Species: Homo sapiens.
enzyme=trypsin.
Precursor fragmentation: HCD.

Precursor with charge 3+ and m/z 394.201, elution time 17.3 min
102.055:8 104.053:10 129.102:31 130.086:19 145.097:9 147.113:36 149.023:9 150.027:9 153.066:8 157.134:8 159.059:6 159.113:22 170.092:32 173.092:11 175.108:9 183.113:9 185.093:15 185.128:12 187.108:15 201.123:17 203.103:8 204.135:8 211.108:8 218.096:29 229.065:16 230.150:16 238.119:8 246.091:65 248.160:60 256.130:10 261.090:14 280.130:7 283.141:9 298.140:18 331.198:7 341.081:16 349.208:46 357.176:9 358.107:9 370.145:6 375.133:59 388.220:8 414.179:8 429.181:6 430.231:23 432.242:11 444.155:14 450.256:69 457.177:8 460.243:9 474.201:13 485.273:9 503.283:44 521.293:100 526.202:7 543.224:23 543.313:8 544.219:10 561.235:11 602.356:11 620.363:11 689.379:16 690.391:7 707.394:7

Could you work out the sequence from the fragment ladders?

The precursor appears at m/z 394.201 with charge 3+; its neutral mass is 1179.581 Da.

y series, reading in from the C-terminus, initial value water plus a proton (19.018):
y1 147.113: +128.095 = K
y2 248.160: +101.047 = T
y3 349.208: +101.048 = T
y4 450.256: +101.048 = T
y5 521.293: +71.037 = A
y6 620.363: +99.070 = V
y7 707.394: +87.031 = S
Delta mass, final y ion to intact peptide (MH+): 473.19 = residues not identified by this step

b ladder from the N-terminus, baseline proton = 1.007:
b2 246.091: +245.084 = a gap consistent with M + N
b3 375.133: +129.042 = E
b4 474.201: +99.068 = V
b5 561.235: +87.034 = S

The steps fix {245.084}EVSVATTTK, where a mass stands for residues that they leave open.

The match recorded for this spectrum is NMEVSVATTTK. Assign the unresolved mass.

- NM: calculated 245.083, observed 245.084
The peptide's calculated mass is 1179.581 Da.

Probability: 99%
Matched peaks: y1 (147.113), y2 (248.160), y3 (349.208), y3(2+) (175.108), y4 (450.256), y5 (521.293), y6 (620.363), y7 (707.394), b2 (246.091), b3 (375.133), b4 (474.201), b5 (561.235), y1-H2O (129.102), y1-NH3 (130.086), y2-H2O (230.150), y3-H2O (331.198), y4-H2O (432.242), y5-H2O (503.283), y6-H2O (602.356), y7-H2O (689.379), b2-NH3 (229.065), b3-NH3 (358.107), b4-NH3 (457.177), b5-H2O (543.224), a2 (218.096), int AT-CO (145.097), int VS-CO (159.113), int AT (173.092), int TT-H2O (185.093), int VS (187.108), int TT (203.103), int ME (261.090), immonium E (102.055), immonium M (104.053)